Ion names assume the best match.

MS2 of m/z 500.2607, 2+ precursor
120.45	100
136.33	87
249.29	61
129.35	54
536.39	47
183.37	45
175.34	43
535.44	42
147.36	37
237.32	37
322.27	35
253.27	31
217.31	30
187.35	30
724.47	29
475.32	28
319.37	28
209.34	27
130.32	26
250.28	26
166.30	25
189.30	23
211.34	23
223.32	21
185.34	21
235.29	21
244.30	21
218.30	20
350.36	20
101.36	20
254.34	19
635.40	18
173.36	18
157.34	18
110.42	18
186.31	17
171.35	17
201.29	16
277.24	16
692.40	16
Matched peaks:
147.36 → y1 +K
319.37 → y3 +TA
277.24 → b2 +FE
249.29 → a2
136.33 → immonium Y
Potential peptides:
* FEQYITAK [strong, 85%]
Mods: none | Molecular formula: C47H70N10O14 | Error: -0.4 ppm | Cleavages seen: 3 of 7 | Species: Apis mellifera | Precursor neutral mass: 998.507 Da | Stretches of unproven order: F1-E2, Q3-I5, T6-A7

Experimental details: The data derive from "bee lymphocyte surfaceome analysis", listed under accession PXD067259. The sample was sourced from Apis mellifera. Experimental condition: material: hemocytes; extract: cell-surface tryptic shaving peptides. The protein sample was treated with trypsin for digestion. Mass spectrometer: Orbitrap Exploris 240. Fragmentation method: HCD. Fragments were measured at unit resolution, so match them within 0.5 m/z.